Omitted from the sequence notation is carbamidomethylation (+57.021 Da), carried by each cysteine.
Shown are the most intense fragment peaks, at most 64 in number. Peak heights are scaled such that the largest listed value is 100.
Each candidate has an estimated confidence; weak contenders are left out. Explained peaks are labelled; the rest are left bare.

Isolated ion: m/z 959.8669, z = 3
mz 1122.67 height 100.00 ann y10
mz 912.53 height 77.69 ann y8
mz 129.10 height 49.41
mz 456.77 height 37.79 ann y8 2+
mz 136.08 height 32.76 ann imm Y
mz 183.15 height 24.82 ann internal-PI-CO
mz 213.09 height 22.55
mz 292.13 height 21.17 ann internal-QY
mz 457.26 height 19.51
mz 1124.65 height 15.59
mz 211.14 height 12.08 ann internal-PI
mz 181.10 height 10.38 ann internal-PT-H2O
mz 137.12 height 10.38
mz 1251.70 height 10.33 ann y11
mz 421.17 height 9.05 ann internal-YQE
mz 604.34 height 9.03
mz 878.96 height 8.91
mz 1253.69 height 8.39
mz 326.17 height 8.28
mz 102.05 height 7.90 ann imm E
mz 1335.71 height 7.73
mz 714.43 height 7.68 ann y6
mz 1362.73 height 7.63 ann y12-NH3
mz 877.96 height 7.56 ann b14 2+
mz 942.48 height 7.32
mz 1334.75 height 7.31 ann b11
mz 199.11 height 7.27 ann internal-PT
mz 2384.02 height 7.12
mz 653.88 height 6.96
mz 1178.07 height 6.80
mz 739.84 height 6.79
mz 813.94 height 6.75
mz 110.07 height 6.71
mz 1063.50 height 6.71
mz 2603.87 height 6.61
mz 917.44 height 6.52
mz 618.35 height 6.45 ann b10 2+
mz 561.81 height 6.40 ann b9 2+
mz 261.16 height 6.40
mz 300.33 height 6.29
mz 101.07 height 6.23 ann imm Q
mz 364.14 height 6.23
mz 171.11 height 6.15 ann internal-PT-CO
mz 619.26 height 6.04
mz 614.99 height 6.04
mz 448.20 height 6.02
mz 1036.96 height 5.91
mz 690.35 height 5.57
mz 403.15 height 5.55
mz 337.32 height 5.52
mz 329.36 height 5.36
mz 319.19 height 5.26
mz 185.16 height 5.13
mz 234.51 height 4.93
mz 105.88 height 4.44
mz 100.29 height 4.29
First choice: ARKLAQQYYLVYQEPIPTAQLVQR selected as M+1
Probability: 0.90
PTMs: none
Elemental formula: C132H210N36O36
Theoretical neutral mass: 2875.5708 Da
Matched intensity: 56%
Backbone bonds with an ion: 7 of 23
Protein: Proteasome subunit alpha type-2 (PSMA2, P25787)
Position in protein: 90-113
Stretches of unproven order: A1-Y9, Y12-Q13, P15-I16, P17-T18, A19-R24

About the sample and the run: The biological material was derived from Homo sapiens. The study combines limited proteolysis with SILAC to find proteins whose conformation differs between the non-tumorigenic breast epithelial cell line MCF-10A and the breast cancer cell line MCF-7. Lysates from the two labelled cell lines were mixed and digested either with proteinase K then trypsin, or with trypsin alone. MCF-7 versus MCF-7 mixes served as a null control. The sample: strain: MCF-7; material: cell lysate; method: SILAC, Q Exactive; silac pair: MCF-7 vs MCF-7 control. Digestion of the proteins employed trypsin. Method used for fragmentation: HCD.